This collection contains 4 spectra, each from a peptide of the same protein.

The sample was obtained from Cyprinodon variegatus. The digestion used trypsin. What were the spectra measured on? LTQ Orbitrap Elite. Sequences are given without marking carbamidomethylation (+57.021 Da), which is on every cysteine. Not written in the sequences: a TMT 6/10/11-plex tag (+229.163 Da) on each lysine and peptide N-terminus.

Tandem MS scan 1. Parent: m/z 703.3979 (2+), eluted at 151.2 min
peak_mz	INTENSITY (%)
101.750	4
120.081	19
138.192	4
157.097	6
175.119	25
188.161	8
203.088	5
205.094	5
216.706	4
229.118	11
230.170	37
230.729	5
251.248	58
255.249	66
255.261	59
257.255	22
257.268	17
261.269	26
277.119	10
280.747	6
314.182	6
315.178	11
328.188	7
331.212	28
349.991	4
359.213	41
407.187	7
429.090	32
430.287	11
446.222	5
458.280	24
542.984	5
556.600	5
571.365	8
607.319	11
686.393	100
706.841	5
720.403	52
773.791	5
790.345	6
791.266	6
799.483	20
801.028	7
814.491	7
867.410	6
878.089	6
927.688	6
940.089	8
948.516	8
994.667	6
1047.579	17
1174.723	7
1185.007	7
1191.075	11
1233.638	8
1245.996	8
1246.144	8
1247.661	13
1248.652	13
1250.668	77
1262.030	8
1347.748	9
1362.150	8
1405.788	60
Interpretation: EVIDIFEGVR
ID confidence: confident, 99%
Not ruled out: -
Peaks accounted for:
686.393  b4
1405.788  prec
720.403  y6
359.213  b1
230.170  whole tag
331.212  y3
175.119  y1
458.280  b2
799.483  b5
120.081  Imm-F
1047.579  y9
430.287  a2
607.319  y5
948.516  y8
571.365  b3
328.188  VID internal
314.182  y3-NH3

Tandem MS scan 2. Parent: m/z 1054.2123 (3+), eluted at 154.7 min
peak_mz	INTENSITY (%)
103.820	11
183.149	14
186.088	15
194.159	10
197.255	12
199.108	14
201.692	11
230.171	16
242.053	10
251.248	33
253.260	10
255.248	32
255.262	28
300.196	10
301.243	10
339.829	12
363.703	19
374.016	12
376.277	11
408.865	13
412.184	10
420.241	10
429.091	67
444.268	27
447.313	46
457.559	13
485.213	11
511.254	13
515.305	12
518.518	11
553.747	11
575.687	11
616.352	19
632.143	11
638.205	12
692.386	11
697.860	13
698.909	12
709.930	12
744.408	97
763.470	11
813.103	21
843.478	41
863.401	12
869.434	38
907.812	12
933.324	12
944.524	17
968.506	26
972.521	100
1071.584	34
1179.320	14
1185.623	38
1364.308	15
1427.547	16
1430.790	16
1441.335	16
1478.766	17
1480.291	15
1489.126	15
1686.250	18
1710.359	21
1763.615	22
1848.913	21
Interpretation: VDATQVEVNPLGETPEGQVVCFDAK
ID confidence: confident, 99%
Not ruled out: -
Peaks accounted for:
972.521  b7
744.408  b5
447.313  y2
843.478  b6
869.434  y5
1185.623  b9
1071.584  b8
444.268  b2
968.506  y6
616.352  b4
944.524  a7
1478.766  y11
230.171  whole tag
186.088  GQ internal
199.108  TP internal
511.254  PEGQV internal
515.305  b3
692.386  y4-NH3
376.277  y1
412.184  PEGQ internal
301.243  a1

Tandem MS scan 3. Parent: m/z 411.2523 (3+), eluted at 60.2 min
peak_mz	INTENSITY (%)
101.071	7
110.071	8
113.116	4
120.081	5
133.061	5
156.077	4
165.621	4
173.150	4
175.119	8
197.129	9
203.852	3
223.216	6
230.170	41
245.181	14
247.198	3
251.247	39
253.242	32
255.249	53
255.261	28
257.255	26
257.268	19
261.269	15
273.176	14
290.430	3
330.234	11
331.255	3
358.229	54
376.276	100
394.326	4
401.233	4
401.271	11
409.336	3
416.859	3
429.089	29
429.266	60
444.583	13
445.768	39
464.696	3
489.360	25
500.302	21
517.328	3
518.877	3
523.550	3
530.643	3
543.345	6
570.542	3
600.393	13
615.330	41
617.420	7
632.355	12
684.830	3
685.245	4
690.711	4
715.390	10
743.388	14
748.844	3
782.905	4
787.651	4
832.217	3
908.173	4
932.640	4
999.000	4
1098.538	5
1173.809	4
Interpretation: QAADQIK
ID confidence: confident, 99%
Not ruled out: -
Peaks accounted for:
376.276  y1
429.266  b2
358.229  b1
615.330  b4
230.170  whole tag
489.360  y2
500.302  b3
245.181  y2++
743.388  b5
600.393  y3-NH3
401.271  a2
330.234  a1
715.390  a5
617.420  y3
101.071  Imm-Q

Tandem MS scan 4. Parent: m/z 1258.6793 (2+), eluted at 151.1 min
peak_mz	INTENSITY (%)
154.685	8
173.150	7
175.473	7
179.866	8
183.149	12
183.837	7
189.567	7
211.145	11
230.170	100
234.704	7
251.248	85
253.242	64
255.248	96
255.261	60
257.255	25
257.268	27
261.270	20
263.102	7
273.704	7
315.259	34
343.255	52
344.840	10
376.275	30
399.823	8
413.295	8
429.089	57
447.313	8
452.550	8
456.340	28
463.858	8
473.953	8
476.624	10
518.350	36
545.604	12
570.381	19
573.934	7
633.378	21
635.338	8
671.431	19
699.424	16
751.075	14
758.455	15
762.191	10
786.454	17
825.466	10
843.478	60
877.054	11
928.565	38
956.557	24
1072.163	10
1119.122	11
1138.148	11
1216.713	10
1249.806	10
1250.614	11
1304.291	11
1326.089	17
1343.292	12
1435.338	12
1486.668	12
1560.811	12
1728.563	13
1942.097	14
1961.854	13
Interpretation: ILNESGLPITSADDLDDAAK
ID confidence: confident, 99%
Not ruled out: -
Peaks accounted for:
230.170  whole tag
843.478  b6
343.255  b1
928.565  a7
518.350  y3
315.259  a1
376.275  y1
456.340  b2
956.557  b7
633.378  y4
671.431  a4
570.381  b3
786.454  b5
699.424  b4
825.466  b6-H2O
447.313  y2

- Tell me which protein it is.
  Succinate--CoA ligase [GDP-forming] subunit beta, mitochondrial (SUCLG2, A0A3Q2C7K3).

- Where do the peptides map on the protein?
  EVIDIFEGVR (191-200), QAADQIK (220-226), VDATQVEVNPLGETPEGQVVCFDAK (235-259), ILNESGLPITSADDLDDAAK (404-423).

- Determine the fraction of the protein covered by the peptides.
  They cover 62 of 431 residues (14%).